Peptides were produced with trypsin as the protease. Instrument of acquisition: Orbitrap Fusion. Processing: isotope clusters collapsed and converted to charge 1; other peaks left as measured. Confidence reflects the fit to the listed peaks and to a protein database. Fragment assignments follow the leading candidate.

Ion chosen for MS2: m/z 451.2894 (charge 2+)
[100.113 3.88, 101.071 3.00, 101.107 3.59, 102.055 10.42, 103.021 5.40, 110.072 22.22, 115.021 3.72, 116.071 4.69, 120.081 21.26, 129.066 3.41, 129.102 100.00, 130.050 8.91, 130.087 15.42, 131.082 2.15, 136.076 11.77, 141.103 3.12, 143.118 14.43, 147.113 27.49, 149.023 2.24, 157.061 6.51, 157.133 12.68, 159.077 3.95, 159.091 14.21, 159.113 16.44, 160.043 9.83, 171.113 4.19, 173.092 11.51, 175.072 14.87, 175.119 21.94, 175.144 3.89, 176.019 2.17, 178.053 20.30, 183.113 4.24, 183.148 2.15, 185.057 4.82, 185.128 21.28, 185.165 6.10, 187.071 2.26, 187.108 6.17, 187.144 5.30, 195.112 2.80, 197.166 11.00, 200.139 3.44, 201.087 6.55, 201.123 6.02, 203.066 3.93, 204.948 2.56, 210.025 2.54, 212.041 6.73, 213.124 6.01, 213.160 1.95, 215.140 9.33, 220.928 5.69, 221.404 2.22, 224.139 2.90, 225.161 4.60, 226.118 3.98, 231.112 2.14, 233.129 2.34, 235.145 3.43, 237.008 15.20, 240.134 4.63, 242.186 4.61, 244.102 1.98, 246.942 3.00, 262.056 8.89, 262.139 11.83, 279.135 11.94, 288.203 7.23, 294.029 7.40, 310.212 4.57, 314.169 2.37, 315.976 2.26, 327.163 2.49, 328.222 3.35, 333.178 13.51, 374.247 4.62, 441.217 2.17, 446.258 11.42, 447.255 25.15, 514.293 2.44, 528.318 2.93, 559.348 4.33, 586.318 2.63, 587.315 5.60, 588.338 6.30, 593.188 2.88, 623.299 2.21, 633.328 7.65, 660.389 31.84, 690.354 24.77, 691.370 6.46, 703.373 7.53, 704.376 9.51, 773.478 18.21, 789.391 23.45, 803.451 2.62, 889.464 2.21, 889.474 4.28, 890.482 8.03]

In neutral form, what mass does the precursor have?
900.564 Da, where the mass equals 2 times (m/z − 1.00728).

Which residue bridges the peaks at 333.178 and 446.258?
A gap of 113.080 fits leucine or isoleucine (L/I), residue mass 113.084.

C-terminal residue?
It is lysine (K).

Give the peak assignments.
147.11: y1
262.14: y2
333.18: y3
446.26: y4
559.35: y5
660.39: y6
773.48: y7
242.19: b2
129.10: y1-H2O
130.09: y1-NH3
225.16: b2-NH3
101.11: a1

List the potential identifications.
KLTLLADK
Confidence: 99%